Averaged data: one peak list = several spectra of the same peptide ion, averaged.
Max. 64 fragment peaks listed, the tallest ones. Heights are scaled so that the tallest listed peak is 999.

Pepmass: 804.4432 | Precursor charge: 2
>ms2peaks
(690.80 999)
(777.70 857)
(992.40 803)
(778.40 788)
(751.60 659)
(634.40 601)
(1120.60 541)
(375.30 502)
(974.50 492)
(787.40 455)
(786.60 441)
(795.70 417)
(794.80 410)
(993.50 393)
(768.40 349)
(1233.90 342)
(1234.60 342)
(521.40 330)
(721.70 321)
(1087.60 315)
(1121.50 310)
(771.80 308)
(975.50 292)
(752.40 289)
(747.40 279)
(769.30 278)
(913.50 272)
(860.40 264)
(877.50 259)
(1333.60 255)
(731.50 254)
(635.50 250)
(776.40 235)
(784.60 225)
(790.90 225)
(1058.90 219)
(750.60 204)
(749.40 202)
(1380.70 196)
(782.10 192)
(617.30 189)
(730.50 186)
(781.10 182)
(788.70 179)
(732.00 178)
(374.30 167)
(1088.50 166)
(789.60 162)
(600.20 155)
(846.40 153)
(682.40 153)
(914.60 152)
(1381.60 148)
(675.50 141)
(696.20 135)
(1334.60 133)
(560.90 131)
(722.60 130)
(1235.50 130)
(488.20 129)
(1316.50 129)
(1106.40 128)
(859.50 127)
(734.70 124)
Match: NIFLKDQDIFVQK
Chance of being right: 99%
PTMs: none
Protein: Biliverdin reductase A (Blvra, P46844)
Location: 248-260
Protein's organism: Rattus norvegicus
Annotation: 690.80: y11 2+, 992.40: y8, 634.40: y5, 1120.60: y9, 375.30: b3, 974.50: b8, 795.70: precursor-H2O 2+, 993.50: y8 13C, 1233.90: y10, 1234.60: b10, 521.40: y4, 1087.60: b9, 1121.50: y9 13C, 975.50: b8 13C, 747.40: y12 2+, 860.40: y7-NH3, 877.50: y7, 1333.60: b11, 635.50: y5 13C, 749.40: y6, 1380.70: y11, 617.30: y5-NH3 or y10 2+, 374.30: y3, 1088.50: b9 13C, 1381.60: y11 13C, 1334.60: b11 13C, 560.90: y9 2+, 1235.50: b10 13C, 488.20: b4, 859.50: b7

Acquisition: The sample analysed here came from Rattus norvegicus. Acquired with CID fragmentation. Fragment tolerance: 0.5 m/z.